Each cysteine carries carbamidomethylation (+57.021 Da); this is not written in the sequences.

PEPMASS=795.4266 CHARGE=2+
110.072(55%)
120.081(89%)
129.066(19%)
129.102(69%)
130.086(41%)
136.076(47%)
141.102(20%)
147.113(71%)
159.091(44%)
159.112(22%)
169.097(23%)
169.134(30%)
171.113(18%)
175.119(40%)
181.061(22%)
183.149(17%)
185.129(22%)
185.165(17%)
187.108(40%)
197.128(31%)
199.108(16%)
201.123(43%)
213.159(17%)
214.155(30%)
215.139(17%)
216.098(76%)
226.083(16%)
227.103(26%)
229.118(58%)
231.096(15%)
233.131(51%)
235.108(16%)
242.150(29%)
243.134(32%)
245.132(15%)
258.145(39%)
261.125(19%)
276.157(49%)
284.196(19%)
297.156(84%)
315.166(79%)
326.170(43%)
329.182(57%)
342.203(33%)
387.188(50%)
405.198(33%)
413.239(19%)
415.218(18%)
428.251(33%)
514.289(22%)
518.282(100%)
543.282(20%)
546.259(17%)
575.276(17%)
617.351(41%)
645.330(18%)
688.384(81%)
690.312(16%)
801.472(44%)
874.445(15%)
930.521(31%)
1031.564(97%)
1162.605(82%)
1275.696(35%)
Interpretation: VSQLMTEIAVLEEK
Conf.: near certain, 99%
Modifications: none
Error: +0.3 ppm
Intensity explained: 66%
Bond coverage: 12 of 13
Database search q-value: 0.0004
Order not fixed by the main ion series: V1-S2
Interpreted peaks: {"129.10": "y1-H2O", "130.09": "y1-NH3", "147.11": "y1", "159.11": "a2", "169.10": "b2-H2O", "171.11": "int(AV)", "185.13": "int(IA)", "185.17": "int(VL-CO)", "187.11": "b2", "213.16": "int(VL)", "214.16": "int(QL-CO)", "215.14": "int(EI-CO)", "216.10": "int(SQ)", "231.10": "int(TE)", "242.15": "int(QL)", "243.13": "int(EI)", "245.13": "int(LM)", "258.15": "y2-H2O", "276.16": "y2", "284.20": "int(IAV)", "297.16": "b3-H2O", "315.17": "b3", "329.18": "int(SQL)", "342.20": "int(VLE)", "387.19": "y3-H2O", "405.20": "y3", "413.24": "int(EIAV)", "415.22": "int(TEIA)", "428.25": "b4", "518.28": "y4", "617.35": "y5", "688.38": "y6", "801.47": "y7", "930.52": "y8", "1031.56": "y9", "1162.61": "y10", "1275.70": "y11"}

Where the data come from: Organisms in this study: Spodoptera frugiperda and Trichoplusia ni. The sample: strain: Sf21; material: cells; extract: tryptic peptides, high pH reversed-phase prefractionated; method: MaxQuant Andromeda peak list, HCD FTMS. The enzyme used for digestion was trypsin. These are deconvoluted peaks, so an ion of higher charge, the precursor included, can appear at its 1+ m/z.